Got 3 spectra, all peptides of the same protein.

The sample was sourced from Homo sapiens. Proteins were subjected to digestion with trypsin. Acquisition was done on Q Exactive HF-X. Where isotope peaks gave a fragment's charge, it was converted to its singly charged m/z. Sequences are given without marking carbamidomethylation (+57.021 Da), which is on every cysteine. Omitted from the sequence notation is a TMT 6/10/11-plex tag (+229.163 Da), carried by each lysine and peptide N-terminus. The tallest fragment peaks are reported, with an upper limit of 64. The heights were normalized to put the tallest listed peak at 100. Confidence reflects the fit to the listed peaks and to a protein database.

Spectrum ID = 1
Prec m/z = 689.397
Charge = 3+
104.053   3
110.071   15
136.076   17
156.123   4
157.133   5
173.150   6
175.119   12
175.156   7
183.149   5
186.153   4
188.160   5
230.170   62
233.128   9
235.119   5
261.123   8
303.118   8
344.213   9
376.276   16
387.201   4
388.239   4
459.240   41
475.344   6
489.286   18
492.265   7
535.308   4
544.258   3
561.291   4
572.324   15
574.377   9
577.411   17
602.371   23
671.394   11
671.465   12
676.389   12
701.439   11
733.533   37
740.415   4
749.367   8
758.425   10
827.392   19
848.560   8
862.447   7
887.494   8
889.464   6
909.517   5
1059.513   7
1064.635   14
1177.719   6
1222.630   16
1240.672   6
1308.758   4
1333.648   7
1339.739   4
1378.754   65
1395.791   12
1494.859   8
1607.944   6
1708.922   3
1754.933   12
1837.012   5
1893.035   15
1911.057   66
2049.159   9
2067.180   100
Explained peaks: 376.28 [y1]; 733.53 [y2]; 848.56 [y3]; 1064.64 [y5]; 1177.72 [y6]; 1308.76 [y7]; 1395.79 [y8]; 1494.86 [y9]; 1607.94 [y10]; 344.21 [b1]; 459.24 [b2]; 572.32 [b3]; 671.39 [b4]; 758.43 [b5]; 889.46 [b6]; 1333.65 [b10]; 1378.75 [y8-NH3]; 740.42 [b5-H2O]; 104.05 [Imm-M]; 230.17 [whole tag]
Ranking:
- NDIVSMISEDKK | 99%

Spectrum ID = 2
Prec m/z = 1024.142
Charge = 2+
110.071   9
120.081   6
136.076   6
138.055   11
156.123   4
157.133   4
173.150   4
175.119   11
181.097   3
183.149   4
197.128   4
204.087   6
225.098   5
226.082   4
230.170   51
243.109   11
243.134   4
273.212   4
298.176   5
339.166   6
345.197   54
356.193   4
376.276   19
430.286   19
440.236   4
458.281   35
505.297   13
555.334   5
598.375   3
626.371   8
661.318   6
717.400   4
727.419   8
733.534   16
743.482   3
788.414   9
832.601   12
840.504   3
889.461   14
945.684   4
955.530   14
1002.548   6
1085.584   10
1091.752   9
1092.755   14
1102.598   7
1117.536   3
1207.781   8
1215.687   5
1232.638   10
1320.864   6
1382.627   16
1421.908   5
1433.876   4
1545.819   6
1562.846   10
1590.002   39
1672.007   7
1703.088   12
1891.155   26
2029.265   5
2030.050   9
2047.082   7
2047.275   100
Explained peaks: 376.28 [y1]; 733.53 [y2]; 832.60 [y3]; 945.68 [y4]; 1092.76 [y5]; 1207.78 [y6]; 1320.86 [y7]; 1421.91 [y8]; 1590.00 [y10]; 1703.09 [y11]; 345.20 [b1]; 458.28 [b2]; 555.33 [b3]; 626.37 [b4]; 727.42 [b5]; 840.50 [b6]; 955.53 [b7]; 1102.60 [b8]; 1215.69 [b9]; 1672.01 [b11]; 430.29 [a2]; 598.38 [a4]; 2047.28 [precursor]; 120.08 [Imm-F]; 230.17 [whole tag]
Ranking:
- DLPATIDFIVKK | 99%

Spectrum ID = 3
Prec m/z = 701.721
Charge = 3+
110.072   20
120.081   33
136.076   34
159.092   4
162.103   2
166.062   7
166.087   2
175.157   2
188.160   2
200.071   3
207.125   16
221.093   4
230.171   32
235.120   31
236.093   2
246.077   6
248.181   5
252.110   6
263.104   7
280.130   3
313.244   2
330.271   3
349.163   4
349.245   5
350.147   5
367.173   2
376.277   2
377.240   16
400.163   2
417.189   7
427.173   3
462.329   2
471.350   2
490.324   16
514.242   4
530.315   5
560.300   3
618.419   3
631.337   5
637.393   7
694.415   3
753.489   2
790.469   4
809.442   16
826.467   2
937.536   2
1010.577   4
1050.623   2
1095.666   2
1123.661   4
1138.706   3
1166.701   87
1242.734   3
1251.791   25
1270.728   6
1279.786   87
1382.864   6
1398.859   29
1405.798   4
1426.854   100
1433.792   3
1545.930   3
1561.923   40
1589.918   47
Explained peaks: 166.09 [y1]; 280.13 [y2]; 417.19 [y3]; 514.24 [y4]; 377.24 [b1]; 490.32 [b2]; 637.39 [b3]; 694.42 [b4]; 809.44 [b5]; 1166.70 [b6]; 1279.79 [b7]; 1426.85 [b8]; 1589.92 [b9]; 263.10 [y2-NH3]; 400.16 [y3-NH3]; 349.25 [a1]; 462.33 [a2]; 1138.71 [a6]; 1251.79 [a7]; 1398.86 [a8]; 1561.92 [a9]; 207.13 [int. PH-CO]; 235.12 [int. PH]; 252.11 [int. HN]; 349.16 [int. PHN]; 471.35 [int. KI]; 530.32 [int. GDK]; 618.42 [int. KIF]; 110.07 [Imm-H]; 120.08 [Imm-F]; 136.08 [Imm-Y]; 230.17 [whole tag]
Ranking:
- FIFGDKIFYPHNF | 99%

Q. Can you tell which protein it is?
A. Gastric triacylglycerol lipase (LIPF, P07098).

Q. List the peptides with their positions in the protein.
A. DLPATIDFIVKK (149-160), FIFGDKIFYPHNF (224-236), NDIVSMISEDKK (387-398).

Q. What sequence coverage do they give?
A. 37 of its 398 residues (9%).